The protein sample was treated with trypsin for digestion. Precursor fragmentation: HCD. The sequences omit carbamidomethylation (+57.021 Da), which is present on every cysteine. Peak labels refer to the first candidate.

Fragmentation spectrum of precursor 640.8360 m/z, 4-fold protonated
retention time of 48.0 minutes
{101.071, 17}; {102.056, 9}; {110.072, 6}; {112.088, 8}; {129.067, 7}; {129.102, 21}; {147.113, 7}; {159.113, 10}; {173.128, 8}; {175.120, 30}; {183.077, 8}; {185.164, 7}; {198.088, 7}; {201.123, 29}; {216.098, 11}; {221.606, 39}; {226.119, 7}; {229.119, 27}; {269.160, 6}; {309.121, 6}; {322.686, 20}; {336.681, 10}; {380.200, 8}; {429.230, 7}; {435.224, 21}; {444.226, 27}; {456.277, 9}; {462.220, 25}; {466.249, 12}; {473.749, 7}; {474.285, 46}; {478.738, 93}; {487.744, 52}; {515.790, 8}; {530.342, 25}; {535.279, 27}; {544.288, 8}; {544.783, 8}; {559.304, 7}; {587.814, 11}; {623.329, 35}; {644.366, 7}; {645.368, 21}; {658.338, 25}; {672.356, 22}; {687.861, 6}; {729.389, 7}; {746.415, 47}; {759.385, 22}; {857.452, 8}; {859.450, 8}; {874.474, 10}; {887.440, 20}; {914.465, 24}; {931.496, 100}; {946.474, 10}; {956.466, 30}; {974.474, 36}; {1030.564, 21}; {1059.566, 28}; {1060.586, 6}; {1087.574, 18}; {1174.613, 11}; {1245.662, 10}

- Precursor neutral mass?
  Applying (m/z − 1.00728) × 4 yields 2559.315 Da.

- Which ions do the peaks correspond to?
  175.120 = y1 +R; 530.342 = y4 +LNK; 645.368 = y5 +D; 746.415 = y6 +T; 874.474 = y7 +Q; 931.496 = y8 +G; 466.249 = y8++; 1030.564 = y9 +V; 515.790 = y9++; 559.304 = y10++ +S; 1174.613 = y11 +G; 587.814 = y11++; 1245.662 = y12 +A; 623.329 = y12++; 687.861 = y13++ +E; 462.220 = b4; 672.356 = b6 +PL; 336.681 = b6++; 759.385 = b7 +S; 380.200 = b7++; 887.440 = b8 +Q; 444.226 = b8++; 974.474 = b9 +S; 487.744 = b9++; 1087.574 = b10 +I; 544.288 = b10++; 658.338 = b12++ +VE; 729.389 = y6-NH3; 857.452 = y7-NH3; 429.230 = y7-NH3++; 914.465 = y8-NH3; 435.224 = b8-H2O++; 956.466 = b9-H2O; 478.738 = b9-H2O++; 535.279 = b10-H2O++; 644.366 = a6; 859.450 = a8; 1059.566 = a10; 129.067 = AG internal; 173.128 = LS-CO internal; 198.088 = SQ-H2O internal; 201.123 = LS internal; 216.098 = SQ internal; 229.119 = VE internal; 101.071 = Imm-Q; 102.056 = Imm-E; 110.072 = Imm-H; 112.088 = Imm-R-NH3

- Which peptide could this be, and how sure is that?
  (pyro)-QGHRPLSQSIVEAGSVGQTDLNKR
Match confidence: 99%

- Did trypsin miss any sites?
  Missed cleavages: 1; C-terminal to K23.

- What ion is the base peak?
  Ion y8 is the peak at m/z 931.496: the last 8 residues (GQTDLNKR), charge 1+.